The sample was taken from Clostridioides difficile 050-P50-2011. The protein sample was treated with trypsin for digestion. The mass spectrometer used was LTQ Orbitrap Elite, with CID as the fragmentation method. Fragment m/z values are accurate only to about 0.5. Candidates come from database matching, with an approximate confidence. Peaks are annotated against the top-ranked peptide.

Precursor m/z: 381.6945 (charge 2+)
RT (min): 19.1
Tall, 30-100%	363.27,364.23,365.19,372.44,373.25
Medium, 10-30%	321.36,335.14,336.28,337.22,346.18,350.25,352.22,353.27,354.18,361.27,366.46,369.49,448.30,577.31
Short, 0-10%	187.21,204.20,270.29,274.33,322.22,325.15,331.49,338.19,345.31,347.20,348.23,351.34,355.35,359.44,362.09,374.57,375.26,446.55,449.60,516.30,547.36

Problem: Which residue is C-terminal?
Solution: K, lysine.

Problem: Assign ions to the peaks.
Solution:
* 187.21 = y2-NH3
* 204.20 = y2
* 335.14 = y3
* 346.18 = y6++
* 372.44 = precursor-H2O++
* 448.30 = y4
* 577.31 = y5

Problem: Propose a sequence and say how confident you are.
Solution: ANEIMGK
Match probability: 98%
Also possible: nothing close

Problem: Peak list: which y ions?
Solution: y2, y3, y4, y5 and y6.

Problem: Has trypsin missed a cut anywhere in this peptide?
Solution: Zero.

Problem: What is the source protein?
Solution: Uncharacterized protein (BN1095_340104, A0A031WFX4), residues 24 to 30.

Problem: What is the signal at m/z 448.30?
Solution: The peak at m/z 448.30 is y4: the last 4 residues (IMGK), charge 1+.